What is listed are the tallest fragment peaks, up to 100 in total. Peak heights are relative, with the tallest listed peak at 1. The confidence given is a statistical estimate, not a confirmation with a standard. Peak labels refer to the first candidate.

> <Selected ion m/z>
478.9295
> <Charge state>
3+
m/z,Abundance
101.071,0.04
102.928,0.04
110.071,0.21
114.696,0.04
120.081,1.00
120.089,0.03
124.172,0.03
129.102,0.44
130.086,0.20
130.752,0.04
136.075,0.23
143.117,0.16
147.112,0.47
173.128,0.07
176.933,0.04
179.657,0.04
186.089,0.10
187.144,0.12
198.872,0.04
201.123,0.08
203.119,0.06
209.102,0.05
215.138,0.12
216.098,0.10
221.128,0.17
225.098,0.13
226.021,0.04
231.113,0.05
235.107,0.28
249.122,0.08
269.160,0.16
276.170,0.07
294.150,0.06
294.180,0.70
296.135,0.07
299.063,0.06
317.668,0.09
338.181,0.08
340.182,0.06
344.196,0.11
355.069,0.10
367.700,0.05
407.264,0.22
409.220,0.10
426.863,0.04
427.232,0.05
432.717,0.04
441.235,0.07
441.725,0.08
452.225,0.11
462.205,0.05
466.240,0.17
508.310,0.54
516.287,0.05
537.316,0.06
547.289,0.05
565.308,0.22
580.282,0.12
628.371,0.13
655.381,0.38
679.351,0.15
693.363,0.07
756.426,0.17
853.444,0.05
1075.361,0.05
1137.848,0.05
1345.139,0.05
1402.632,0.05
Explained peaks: 110.071 -> imm(H) | 120.081 -> imm(F) | 129.102 -> y1-H2O | 130.086 -> y1-NH3 | 147.112 -> y1 | 173.128 -> a2 | 187.144 -> int(TL-CO) | 201.123 -> b2 | 209.102 -> int(HA) | 215.138 -> int(TL) | 216.098 -> int(NT) | 221.128 -> int(TF-CO) | 225.098 -> int(SH) | 231.113 -> int(TF-H2O) | 249.122 -> int(TF) | 276.170 -> y2-H2O | 294.180 -> y2 | 296.135 -> int(SHA) | 338.181 -> b3 | 340.182 -> b7(2+) | 407.264 -> y3 | 409.220 -> b4 | 441.235 -> y12(3+) | 466.240 -> b5 | 508.310 -> y4 | 537.316 -> a6 | 565.308 -> b6 | 655.381 -> y5 | 679.351 -> b7 | 756.426 -> y6 | 853.444 -> y7-NH3
Top hit: LSHAGVNTFTLFK (99%)
PTMs: none | Elemental formula: C67H103N17O18 | Calculated monoisotopic mass: 1433.7667 Da | Share of listed intensity explained: 69% | Cleavages seen: 12 of 12 | Protein match: Nuclear transport factor 2 family protein (Fjoh_2739, A5FGA7) | Protein positions: 116-128 | Species: Flavobacterium johnsoniae | Residues the ladder does not order: none

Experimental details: Biological source: Flavobacterium johnsoniae. Digested with trypsin. Spectra from Q Exactive Plus. Fragment peaks have been charge-reduced to 1+ wherever their charge could be determined.